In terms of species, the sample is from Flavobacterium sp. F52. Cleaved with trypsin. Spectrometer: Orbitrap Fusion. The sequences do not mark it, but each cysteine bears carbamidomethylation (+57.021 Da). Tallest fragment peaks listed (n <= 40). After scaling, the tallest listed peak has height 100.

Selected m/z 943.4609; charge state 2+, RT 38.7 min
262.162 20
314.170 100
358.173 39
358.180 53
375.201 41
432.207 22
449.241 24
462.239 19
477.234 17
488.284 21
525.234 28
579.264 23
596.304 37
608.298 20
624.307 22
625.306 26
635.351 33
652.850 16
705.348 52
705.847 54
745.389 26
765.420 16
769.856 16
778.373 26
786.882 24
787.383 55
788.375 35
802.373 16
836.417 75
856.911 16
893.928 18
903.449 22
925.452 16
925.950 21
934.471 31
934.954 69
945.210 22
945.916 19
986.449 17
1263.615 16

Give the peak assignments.
y3 +NNK = 375.201, y4 +I = 488.284, y5 +F = 635.351, y11 2+ = 705.348, y12 2+ +Y = 786.882, y13 2+ +V = 836.417, y14 2+ +D = 893.928, b3 +VDV = 314.170, b4 +Y = 477.234, b5 +F = 624.307, b8 +FNT = 986.449, y3-NH3 = 358.173, y12-NH3 2+ = 778.373, a4 = 449.241, a5 = 596.304, prec-H2O 2+ = 934.471, prec-NH3 2+ = 934.954, int. DVYF = 525.234, y11 2+ iso1 = 705.847

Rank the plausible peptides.
VDVYFFNTHQFINNK
ID confidence: confident, 99%

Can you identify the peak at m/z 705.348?
At m/z 705.348 the ion is y11 2+, which denotes the last 11 residues (FFNTHQFINNK), charge 2+.